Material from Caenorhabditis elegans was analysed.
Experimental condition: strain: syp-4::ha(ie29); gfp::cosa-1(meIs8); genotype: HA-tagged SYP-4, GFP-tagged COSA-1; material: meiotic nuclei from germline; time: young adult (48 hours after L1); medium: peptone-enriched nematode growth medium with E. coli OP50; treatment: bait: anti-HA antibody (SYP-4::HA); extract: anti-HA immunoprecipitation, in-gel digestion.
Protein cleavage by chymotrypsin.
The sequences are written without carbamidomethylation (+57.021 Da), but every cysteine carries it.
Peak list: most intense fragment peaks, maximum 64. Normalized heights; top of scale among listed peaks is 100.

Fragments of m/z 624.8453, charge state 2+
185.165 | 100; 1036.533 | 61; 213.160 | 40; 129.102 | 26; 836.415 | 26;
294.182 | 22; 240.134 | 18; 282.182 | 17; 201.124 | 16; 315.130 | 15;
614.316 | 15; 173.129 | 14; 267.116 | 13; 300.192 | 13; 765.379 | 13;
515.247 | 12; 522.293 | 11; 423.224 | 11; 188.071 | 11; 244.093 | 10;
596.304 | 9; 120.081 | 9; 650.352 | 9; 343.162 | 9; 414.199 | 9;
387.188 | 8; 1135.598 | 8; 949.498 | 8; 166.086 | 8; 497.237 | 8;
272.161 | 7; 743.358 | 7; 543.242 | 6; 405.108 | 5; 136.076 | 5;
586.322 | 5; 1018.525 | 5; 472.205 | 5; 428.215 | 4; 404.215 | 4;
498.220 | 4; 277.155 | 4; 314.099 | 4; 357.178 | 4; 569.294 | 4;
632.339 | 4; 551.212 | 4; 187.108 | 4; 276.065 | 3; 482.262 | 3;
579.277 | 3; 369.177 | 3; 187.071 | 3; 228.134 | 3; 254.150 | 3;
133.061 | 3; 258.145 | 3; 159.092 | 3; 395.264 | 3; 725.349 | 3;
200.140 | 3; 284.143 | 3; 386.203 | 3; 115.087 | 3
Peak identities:
166.086  y1
294.182  y2
423.224  y3
522.293  y4
650.352  y5
765.379  y6
836.415  y7
949.498  y8
1036.533  y9
1135.598  y10
213.160  b2
300.192  b3
277.155  y2-NH3
632.339  y5-H2O
1018.525  y9-H2O
282.182  b3-H2O
395.264  b4-H2O
185.165  a2
173.129  int SL-CO
187.071  int AD
187.108  int VS
200.140  int QV-CO
201.124  int SL
228.134  int QV
240.134  int EK-H2O
244.093  int DQ
254.150  int SLA-H2O
258.145  int EK
272.161  int SLA
315.130  int ADQ
343.162  int DQV
357.178  int QVE
387.188  int SLAD
414.199  int ADQV
428.215  int LADQ
472.205  int DQVE
120.081  immonium F
Proposed sequence: IVSLADQVEKF (almost certain)
Mods: none
Theoretical neutral mass: 1247.6762 Da
Precursor error: -0.1 ppm
Intensity explained: 75%
Bonds covered: 10 of 10
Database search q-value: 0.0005
From protein: Protein disulfide-isomerase 1 (pdi-1, Q17967)
Species: Caenorhabditis elegans
Stretches of unproven order: none